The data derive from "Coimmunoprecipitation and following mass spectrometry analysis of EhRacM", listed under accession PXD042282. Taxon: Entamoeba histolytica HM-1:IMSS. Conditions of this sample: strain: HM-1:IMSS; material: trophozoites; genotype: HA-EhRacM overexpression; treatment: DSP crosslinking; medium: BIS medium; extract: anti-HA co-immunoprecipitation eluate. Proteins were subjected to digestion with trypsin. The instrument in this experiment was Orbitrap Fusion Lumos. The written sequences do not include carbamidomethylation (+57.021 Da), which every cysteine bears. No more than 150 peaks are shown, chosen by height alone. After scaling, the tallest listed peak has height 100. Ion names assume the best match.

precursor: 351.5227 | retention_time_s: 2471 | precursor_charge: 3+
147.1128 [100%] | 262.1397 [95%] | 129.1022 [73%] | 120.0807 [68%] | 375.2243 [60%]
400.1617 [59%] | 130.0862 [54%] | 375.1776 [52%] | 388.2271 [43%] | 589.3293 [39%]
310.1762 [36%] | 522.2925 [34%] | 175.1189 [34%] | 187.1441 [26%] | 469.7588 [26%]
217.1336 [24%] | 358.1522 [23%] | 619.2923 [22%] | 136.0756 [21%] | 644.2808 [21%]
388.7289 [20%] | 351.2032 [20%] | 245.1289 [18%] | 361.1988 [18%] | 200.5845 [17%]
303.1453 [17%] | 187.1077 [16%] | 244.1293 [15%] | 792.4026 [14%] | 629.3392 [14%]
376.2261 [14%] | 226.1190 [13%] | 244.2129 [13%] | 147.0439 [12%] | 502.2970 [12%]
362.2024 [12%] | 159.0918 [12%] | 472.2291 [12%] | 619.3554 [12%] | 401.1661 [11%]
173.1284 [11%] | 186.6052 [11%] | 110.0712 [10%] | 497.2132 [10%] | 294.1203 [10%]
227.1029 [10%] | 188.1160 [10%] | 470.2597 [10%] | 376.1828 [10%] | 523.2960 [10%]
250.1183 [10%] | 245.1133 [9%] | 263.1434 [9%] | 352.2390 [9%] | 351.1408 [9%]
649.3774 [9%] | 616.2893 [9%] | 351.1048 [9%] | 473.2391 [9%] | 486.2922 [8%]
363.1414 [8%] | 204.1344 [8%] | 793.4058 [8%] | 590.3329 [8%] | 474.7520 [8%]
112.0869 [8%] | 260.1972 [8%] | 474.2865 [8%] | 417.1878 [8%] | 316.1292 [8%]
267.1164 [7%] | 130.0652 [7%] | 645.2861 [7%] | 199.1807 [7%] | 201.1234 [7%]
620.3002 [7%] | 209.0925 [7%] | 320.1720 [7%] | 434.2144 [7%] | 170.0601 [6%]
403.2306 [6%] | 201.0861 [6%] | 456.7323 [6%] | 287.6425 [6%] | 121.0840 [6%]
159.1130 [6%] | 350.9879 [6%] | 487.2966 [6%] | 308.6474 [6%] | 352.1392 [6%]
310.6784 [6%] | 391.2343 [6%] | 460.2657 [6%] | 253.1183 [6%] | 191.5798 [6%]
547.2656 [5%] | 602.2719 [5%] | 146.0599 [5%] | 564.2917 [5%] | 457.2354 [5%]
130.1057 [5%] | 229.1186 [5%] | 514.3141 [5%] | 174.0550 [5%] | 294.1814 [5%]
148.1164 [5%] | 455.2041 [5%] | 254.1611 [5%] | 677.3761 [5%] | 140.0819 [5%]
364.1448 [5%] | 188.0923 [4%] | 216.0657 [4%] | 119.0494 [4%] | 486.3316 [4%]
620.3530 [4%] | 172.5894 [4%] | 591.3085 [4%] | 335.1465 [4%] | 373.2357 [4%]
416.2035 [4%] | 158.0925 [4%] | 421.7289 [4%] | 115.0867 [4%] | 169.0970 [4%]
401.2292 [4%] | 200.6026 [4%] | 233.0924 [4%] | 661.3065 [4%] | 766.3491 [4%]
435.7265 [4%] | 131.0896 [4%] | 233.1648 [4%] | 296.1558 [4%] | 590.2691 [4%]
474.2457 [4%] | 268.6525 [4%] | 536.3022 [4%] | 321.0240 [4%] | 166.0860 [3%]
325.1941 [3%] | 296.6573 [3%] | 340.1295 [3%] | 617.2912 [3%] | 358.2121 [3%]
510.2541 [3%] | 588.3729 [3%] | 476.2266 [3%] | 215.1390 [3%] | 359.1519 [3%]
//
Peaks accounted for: 112.0869 is R-NH3 immonium; 120.0807 is F immonium; 121.0840 is F immonium iso1; 129.1022 is y1-H2O; 130.0862 is y1-NH3; 130.1057 is y1-H2O iso1; 131.0896 is y1-NH3 iso1; 136.0756 is Y immonium; 147.1128 is y1; 148.1164 is y1 iso1; 188.1160 is y3²⁺; 244.1293 is y2-H2O; 245.1133 is y2-NH3; 250.1183 is a2; 262.1397 is y2; 263.1434 is y2 iso1; 310.1762 is y5²⁺; 310.6784 is y5²⁺ iso1; 358.2121 is internal PFL; 375.2243 is y3; 376.2261 is y3 iso1; 388.2271 is y6²⁺; 388.7289 is y6²⁺ iso1; 401.2292 is internal RPF; 416.2035 is b3-H2O; 417.1878 is b3-NH3; 434.2144 is b3; 469.7588 is y7²⁺; 470.2597 is y7²⁺ iso1; 473.2391 is internal PFLD; 474.2457 is internal PFLD iso1; 514.3141 is internal RPFL; 522.2925 is y4; 523.2960 is y4 iso1; 564.2917 is internal YRPF; 661.3065 is b5-NH3
Proposed sequence: NYRPFLDK
Confidence in the match: 0.99
Lower-ranked matches: -
Modified residues: none; Molecular formula: C49H73N13O13; Precursor mass error: +1.1 ppm; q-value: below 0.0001